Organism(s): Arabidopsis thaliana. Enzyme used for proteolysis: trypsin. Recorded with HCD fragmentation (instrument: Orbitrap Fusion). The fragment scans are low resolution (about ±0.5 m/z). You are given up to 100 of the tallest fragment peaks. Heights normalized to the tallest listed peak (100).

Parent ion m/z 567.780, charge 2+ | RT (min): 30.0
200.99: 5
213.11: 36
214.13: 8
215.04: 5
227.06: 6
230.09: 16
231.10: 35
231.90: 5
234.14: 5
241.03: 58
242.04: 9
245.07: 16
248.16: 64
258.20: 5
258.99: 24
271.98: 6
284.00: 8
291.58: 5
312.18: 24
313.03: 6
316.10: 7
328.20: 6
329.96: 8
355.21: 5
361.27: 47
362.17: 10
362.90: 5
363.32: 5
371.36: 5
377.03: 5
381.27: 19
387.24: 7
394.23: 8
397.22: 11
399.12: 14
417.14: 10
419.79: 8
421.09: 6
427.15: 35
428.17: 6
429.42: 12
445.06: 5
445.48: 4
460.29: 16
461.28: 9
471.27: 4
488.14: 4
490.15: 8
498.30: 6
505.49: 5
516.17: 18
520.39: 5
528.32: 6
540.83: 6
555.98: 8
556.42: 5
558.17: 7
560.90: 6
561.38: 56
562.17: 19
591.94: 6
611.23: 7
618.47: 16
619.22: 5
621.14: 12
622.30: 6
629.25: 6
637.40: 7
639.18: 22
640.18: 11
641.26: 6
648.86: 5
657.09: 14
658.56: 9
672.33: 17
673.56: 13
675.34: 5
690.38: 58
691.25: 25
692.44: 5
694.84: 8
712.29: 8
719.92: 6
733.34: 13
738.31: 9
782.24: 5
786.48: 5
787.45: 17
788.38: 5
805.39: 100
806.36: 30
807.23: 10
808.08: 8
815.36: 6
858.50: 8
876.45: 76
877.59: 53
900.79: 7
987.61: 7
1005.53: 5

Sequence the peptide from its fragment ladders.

The uncharged mass of the precursor at m/z 567.780 (2+) is 1133.545 Da.

Reading from the C-terminal end, the y series starts at water plus a proton (19.018):
y2 248.16: +229.14 = perhaps D + N, or K/Q + T (order unknown)
y3 361.27: +113.11 = L/I
y4 460.29: +99.02 = V
y5 561.38: +101.09 = T
y6 690.38: +129.00 = E
y7 805.39: +115.01 = D
y8 876.45: +71.06 = A
y9 1005.53: +129.08 = E
From the last y ion up to MH+: 129.02 = E

b series (read from the N-terminus; start 1.007, a proton):
b2 258.99: +257.98 = a gap consistent with E + E
b ion 445.06: +186.07 = perhaps W, or A + D, or E + G, or S + V (order unknown)
b ion 675.34: +230.28 = perhaps D + D, or E + T, or M + V (order unknown)

Reading, N- to C-terminus: EEADETVL{229.14} (unresolved stretches are given as masses). Read L as L or I.

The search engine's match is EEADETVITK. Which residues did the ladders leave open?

229.14: TK, 229.143 by calculation
Its calculated mass is 1133.545 Da, and the precursor gives 1133.545.

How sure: 99%
Annotated peaks:
m/z 230.09: y_2-H2O
m/z 231.10: a_2
m/z 241.03: b_2-H2O
m/z 248.16: y_2
m/z 258.99: b_2
m/z 312.18: b_3-H2O
m/z 361.27: y_3
m/z 362.17: y_3+i
m/z 417.14: a_4
m/z 427.15: b_4-H2O
m/z 428.17: b_4-H2O+i
m/z 445.06: b_4
m/z 460.29: y_4
m/z 561.38: y_5
m/z 672.33: y_6-H2O
m/z 675.34: b_6
m/z 690.38: y_6
m/z 691.25: y_6+i
m/z 787.45: y_7-H2O
m/z 805.39: y_7
m/z 806.36: y_7+i
m/z 858.50: y_8-H2O
m/z 876.45: y_8
m/z 877.59: y_8+i
m/z 1005.53: y_9